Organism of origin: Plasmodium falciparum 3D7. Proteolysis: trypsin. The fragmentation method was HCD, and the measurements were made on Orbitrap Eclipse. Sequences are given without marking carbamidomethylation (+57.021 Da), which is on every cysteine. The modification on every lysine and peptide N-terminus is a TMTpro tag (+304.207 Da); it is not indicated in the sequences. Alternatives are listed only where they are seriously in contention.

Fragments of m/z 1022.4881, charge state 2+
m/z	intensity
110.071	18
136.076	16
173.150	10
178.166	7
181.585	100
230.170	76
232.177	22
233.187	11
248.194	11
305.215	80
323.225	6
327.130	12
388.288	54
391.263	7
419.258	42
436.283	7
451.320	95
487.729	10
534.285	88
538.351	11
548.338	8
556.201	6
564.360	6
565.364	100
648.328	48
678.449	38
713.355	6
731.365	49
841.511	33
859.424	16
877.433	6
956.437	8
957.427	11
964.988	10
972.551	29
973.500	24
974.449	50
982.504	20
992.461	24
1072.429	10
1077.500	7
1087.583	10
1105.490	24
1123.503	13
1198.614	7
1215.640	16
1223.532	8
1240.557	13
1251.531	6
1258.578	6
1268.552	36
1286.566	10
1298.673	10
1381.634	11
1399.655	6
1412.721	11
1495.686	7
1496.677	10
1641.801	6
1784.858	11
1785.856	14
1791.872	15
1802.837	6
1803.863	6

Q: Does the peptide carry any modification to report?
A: Yes. What should be reported: phosphorylation on T4.

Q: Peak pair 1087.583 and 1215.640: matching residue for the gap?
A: Observed 128.057, residue mass 128.059, matched to glutamine (Q).

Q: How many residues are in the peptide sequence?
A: 11 residues long.

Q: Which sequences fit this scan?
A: NDNT(ph)QDMYINK
Confidence: 0.99

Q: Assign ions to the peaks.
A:
mz,ion
136.076,Imm-Y
305.215,whole tag
391.263,a1
419.258,b1
451.320,y1
534.285,b2
548.338,y2-NH3
565.364,y2
648.328,b3
678.449,y3
731.365,b4-H3PO4
841.511,y4
859.424,b5-H3PO4
972.551,y5
973.500,prec-H3PO4^2
974.449,b6-H3PO4
1072.429,b6
1087.583,y6
1105.490,b7-H3PO4
1198.614,y7-NH3
1215.640,y7
1268.552,b8-H3PO4
1298.673,y8-H3PO4
1381.634,b9-H3PO4
1412.721,y9-H3PO4
1495.686,b10-H3PO4
1496.677,b10-H3PO4 13C

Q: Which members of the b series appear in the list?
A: b1, b2, b3 and b6.

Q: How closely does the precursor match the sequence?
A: Theory gives m/z 1022.4888; the error is then -0.6 ppm.

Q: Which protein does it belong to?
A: Uncharacterized protein (PF3D7_1442400, Q8IL47), residues 1501 to 1511.

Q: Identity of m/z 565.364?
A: Ion y2 is the peak at m/z 565.364: the last 2 residues (NK), charge 1+.